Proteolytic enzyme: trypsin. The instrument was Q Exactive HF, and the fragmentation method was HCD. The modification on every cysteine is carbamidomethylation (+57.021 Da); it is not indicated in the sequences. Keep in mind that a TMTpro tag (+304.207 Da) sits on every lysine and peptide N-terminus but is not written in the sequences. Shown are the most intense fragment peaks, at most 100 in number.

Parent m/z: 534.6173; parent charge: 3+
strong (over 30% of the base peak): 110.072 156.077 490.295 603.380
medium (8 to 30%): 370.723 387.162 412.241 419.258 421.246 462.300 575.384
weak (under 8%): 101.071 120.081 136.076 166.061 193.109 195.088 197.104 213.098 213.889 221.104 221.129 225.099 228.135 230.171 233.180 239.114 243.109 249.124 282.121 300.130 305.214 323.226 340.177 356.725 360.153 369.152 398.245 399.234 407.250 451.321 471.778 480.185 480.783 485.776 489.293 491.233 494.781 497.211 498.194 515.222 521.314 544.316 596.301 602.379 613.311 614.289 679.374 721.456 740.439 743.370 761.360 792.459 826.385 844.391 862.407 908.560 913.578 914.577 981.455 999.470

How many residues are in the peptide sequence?
Length: 12 residues.

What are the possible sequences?
NAIHTFVQSGSH [firm, 99%]

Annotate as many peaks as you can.
101.071 imm. Q, 110.072 imm. H, 120.081 imm. F, 156.077 y1, 221.104 int(HT-H2O), 221.129 int(TF-CO), 225.099 y2-H2O, 228.135 int(VQ), 239.114 int(HT), 243.109 y2, 249.124 int(TF), 282.121 y3-H2O, 300.130 y3, 305.214 tag ion, 360.153 int(QSGS), 369.152 y4-H2O, 370.723 b4^2+, 387.162 y4, 412.241 b5-H2O^2+, 419.258 b1, 421.246 b5^2+, 462.300 a2, 485.776 b6-H2O^2+, 490.295 b2, 491.233 y9-H2O^2+, 494.781 b6^2+, 497.211 y5-H2O, 498.194 y5-NH3, 515.222 y5, 544.316 b7^2+, 575.384 a3, 603.380 b3, 614.289 y6, 740.439 b4, 761.360 y7, 844.391 y8-H2O, 862.407 y8, 981.455 y9-H2O, 999.470 y9